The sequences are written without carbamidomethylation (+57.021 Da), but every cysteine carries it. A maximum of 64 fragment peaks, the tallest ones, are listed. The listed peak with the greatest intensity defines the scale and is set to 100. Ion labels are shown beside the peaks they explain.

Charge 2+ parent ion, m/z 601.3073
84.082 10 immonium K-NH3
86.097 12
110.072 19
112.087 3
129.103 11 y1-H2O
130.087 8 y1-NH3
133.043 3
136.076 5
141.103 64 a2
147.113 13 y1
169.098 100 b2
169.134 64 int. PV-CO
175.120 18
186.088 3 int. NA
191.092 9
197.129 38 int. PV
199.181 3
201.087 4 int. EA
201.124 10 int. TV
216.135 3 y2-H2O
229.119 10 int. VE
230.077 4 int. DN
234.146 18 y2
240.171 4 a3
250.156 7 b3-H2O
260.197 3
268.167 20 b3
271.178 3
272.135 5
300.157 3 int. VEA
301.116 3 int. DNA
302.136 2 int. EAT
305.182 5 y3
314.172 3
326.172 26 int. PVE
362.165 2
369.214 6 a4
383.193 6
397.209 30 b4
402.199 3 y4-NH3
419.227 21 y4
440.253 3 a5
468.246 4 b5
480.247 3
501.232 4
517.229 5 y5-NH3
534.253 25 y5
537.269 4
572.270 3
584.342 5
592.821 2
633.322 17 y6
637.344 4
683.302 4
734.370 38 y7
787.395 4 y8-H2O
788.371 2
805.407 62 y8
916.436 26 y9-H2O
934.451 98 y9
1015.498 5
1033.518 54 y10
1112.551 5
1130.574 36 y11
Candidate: APVEATVDNASK (99%)
Modified residues: none
Calculated mass: 1200.5986 Da
Error: +1.2 ppm
Share of listed intensity explained: 86%
Bond coverage: 11 of 11
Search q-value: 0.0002
Taxon: Streptomyces rimosus
Residues whose order the peaks leave open: none

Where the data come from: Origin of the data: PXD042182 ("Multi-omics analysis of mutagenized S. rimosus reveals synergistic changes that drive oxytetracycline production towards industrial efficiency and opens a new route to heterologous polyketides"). Species of origin: Streptomyces rimosus subsp. rimosus. Sample details: material: cells. Protease for the digest: trypsin. The mass spectrometer used for acquisition was Q Exactive HF. Peaks come from MaxQuant's processed lists, in which most multiply charged fragments are given as 1+.